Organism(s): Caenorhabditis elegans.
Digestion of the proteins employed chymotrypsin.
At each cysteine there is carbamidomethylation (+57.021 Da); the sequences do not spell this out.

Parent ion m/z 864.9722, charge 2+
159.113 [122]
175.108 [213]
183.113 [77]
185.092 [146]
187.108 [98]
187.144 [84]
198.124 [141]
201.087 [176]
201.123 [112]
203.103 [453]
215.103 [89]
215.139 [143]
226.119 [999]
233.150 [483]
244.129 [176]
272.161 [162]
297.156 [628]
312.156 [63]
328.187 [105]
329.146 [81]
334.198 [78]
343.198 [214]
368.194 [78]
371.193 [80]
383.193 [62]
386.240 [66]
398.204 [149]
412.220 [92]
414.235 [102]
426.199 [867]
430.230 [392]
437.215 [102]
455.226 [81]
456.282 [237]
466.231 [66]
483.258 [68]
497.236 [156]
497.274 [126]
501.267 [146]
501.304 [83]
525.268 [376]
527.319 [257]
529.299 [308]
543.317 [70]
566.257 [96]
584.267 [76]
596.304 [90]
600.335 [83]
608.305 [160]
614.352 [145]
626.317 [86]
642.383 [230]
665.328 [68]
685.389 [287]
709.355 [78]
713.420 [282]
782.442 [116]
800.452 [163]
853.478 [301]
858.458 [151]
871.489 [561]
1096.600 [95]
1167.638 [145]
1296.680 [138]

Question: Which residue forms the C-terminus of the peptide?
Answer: Leucine or isoleucine (L/I).

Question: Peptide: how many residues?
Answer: Its length is 17 residues.

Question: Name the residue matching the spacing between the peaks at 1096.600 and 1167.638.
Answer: Observed 71.038, residue mass 71.037, matched to alanine (A).

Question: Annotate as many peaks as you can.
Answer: 426.199 is int. PQAE, 297.156 is int. APQ, 871.489 is b9, 233.150 is y2, 430.230 is b4, 525.268 is int. PQAEV, 529.299 is b5, 853.478 is b9-18, 713.420 is b7, 456.282 is int. KDVL, 642.383 is b6, 343.198 is int. VKD, 800.452 is b8, 272.161 is int. LAS, 858.458 is y8, 1167.638 is b12, 215.139 is y2-18, 1296.680 is b13, 159.113 is a2, 782.442 is b8-18, 328.187 is int. DVL, 187.108 is b2, 1096.600 is b11, 412.220 is b4-18, 626.317 is int. PQAEVT, 501.304 is a5, 329.146 is int. QAE, 368.194 is int. APQA, 334.198 is y3

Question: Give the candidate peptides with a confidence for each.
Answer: SVKDVLASAPQAEVTTL
Reliability: firm
Other possibilities: none

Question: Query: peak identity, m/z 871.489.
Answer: For m/z 871.489, the assignment is b9: the first 9 residues (SVKDVLASA), charge 1+.

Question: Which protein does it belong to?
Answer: Cytochrome b-c1 complex subunit 1, mitochondrial (ucr-1, P98080), residues 27 to 43.

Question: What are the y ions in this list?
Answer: y2, y3 and y8.

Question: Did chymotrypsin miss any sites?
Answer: missed=1; after L6.